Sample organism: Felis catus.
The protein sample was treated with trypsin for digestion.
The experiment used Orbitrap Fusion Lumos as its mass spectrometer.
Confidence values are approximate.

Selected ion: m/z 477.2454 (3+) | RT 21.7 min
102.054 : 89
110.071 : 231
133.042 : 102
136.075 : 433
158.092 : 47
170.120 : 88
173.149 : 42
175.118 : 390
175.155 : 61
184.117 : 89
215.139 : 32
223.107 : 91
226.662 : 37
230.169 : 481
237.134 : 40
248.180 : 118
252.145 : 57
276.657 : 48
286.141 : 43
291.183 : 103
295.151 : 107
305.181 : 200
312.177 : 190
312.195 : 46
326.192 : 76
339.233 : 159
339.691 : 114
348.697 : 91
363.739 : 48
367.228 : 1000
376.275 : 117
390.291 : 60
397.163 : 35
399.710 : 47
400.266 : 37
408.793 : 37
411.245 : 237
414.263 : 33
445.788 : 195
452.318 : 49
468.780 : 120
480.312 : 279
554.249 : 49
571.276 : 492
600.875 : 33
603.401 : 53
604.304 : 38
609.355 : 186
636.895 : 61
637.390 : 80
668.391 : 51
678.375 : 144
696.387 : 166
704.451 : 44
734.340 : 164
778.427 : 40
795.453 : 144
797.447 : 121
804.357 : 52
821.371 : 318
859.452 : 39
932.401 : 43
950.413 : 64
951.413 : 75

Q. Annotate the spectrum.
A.
- y1 +R, 175.118
- y2 +H, 312.177
- y3 +V, 411.245
- y4 +C(+57.02), 571.276
- y4++, 286.141
- y5 +Y, 734.340
- y6 +S, 821.371
- y7 +E, 950.413
- b1 +(+229.16)-H, 367.228
- b1++, 184.117
- b2 +L, 480.312
- b3 +E, 609.355
- b3++, 305.181
- b4 +S, 696.387
- b4++, 348.697
- b5 +Y, 859.452
- y1-NH3, 158.092
- y2-NH3, 295.151
- y4-NH3, 554.249
- y7-H2O, 932.401
- b4-H2O, 678.375
- b4-H2O++, 339.691
- a1, 339.233
- a2, 452.318
- a4, 668.391
- int VH, 237.134
- int C(+57.02)VH, 397.163
- E immonium, 102.054
- H immonium, 110.071
- C(cam) immonium, 133.042
- Y immonium, 136.075
- whole tag, 230.169
- y7 M+1, 951.413

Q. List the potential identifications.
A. (+229.16)-HLESYC(+57.02)VHR (confidence 99%)